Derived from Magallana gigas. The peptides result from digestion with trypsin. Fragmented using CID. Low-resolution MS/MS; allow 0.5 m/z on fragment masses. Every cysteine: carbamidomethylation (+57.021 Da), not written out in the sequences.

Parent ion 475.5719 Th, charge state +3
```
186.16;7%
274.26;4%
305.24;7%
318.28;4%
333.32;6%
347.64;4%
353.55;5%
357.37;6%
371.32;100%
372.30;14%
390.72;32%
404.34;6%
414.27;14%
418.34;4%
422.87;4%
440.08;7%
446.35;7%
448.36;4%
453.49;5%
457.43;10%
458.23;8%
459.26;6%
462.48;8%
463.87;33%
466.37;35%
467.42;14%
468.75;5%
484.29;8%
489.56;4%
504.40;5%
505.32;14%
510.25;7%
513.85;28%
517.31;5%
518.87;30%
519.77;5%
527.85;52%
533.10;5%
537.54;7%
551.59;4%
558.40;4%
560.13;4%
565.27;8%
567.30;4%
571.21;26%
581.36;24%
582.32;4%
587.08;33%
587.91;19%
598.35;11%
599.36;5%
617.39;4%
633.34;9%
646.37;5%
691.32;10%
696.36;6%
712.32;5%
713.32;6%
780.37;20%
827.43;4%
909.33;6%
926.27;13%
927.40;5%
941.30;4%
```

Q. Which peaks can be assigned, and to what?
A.
  371.32 y3 +PVR
  484.29 y4 +L
  598.35 y5 +N
  713.32 y6 +D
  422.87 y7++ +M
  712.32 b6
  941.30 b8 +DN
  527.85 b9++ +L
  466.37 y4-H2O
  518.87 b9-H2O++
  581.36 b5 or y5-NH3
  372.30 y3 isotope
  467.42 y4-H2O isotope
  599.36 y5 isotope

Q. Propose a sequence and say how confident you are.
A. KYGMTMDNLPVR
Assignment confidence: very strong, 99%

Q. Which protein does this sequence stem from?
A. Uncharacterized protein (CGI_10005411, K1R4R5), residues 35 to 46.